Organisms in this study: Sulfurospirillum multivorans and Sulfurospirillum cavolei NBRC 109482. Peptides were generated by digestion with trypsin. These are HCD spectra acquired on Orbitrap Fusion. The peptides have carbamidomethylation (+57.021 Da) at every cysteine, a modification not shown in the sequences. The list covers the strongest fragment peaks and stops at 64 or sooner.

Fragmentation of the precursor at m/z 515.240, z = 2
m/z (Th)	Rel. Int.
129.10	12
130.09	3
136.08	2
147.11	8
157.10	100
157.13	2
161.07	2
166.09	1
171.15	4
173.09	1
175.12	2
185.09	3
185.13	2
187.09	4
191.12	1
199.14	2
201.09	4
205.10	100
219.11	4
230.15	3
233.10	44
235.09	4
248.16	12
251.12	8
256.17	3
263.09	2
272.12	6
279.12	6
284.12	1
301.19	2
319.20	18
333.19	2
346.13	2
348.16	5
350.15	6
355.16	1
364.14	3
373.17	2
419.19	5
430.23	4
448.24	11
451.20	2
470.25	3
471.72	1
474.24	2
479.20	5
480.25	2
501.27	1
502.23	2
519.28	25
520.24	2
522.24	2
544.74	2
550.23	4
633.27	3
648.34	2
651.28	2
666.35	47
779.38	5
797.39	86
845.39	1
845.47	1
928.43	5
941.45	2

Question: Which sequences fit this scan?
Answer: TMMFAEATK
Reliability: secure, 99%

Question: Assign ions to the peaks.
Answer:
ion	m/z
y1-H2O+	129.10
y1-NH3+	130.09
y1+	147.11
int. AT	173.09
int. FA-CO	191.12
int. AE	201.09
a2+	205.10
int. FA	219.11
y2-H2O+	230.15
b2+	233.10
int. MM-CO	235.09
y2+	248.16
int. MF-CO	251.12
int. MM	263.09
int. AEA	272.12
int. MF	279.12
y3-H2O+	301.19
y3+	319.20
b3-H2O+	346.13
int. FAE	348.16
int. MFA	350.15
b3+	364.14
int. AEAT	373.17
int. FAEA	419.19
y4-H2O+	430.23
y4+	448.24
int. MFAE	479.20
y5-H2O+	501.27
y5+	519.28
y6-H2O+	648.34
y6+	666.35
y7-H2O+	779.38
y7+	797.39
y8+	928.43

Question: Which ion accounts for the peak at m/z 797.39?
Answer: The ion observed at m/z 797.39 is y7+. It represents the last 7 residues (MFAEATK), charge 1+.

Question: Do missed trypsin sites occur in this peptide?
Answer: Missed cleavages: none.

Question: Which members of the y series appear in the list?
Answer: y1, y2, y3, y4, y5, y6, y7 and y8.